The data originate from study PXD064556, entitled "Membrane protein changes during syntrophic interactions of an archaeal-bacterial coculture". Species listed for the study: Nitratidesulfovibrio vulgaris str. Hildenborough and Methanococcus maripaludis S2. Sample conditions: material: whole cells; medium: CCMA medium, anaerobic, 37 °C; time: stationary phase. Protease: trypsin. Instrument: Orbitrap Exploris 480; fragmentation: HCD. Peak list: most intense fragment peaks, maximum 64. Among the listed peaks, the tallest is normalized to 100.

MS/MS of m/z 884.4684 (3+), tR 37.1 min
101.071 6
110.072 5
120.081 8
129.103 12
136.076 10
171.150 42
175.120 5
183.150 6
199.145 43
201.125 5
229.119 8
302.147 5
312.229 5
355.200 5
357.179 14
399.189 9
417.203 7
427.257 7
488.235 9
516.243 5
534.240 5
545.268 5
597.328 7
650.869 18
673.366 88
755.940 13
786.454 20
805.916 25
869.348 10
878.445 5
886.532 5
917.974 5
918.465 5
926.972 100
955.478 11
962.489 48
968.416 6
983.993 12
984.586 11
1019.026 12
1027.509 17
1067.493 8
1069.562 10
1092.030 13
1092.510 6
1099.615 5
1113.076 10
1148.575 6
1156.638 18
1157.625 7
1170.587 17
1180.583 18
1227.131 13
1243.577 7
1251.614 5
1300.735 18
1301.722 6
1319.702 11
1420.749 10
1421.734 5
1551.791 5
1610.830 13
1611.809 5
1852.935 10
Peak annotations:
120.081	Imm-F
129.103	y1-H2O
136.076	Imm-Y
171.150	a2
199.145	b2
201.125	internal ID-CO
229.119	internal ID
312.229	b3
417.203	internal IDST
427.257	b4
534.240	internal PGFMT
597.328	b6-H2O
673.366	y6
786.454	y7
878.445	y16++
917.974	y17-H2O++
918.465	y17-NH3++
926.972	y17++
962.489	y18++
984.586	y9
1019.026	y19++
1069.562	y20++
1099.615	y10
1113.076	y21++
1156.638	y11
1170.587	y22++
1227.131	y23++
1319.702	y12
1420.749	y13
1551.791	y14
1852.935	y17
Putative IDs:
1. VVIDSTLAPGFMTYGDVVIPGRSEK: 0.99
PTMs: none; Chemical formula: C119H191N29O37S; Calculated monoisotopic mass: 2650.3676 Da; Precursor error: +5.9 ppm; Intensity explained: 65%; Cleavages seen: 16 of 24; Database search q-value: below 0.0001; Residues whose order the peaks leave open: G10-F11, P20-K25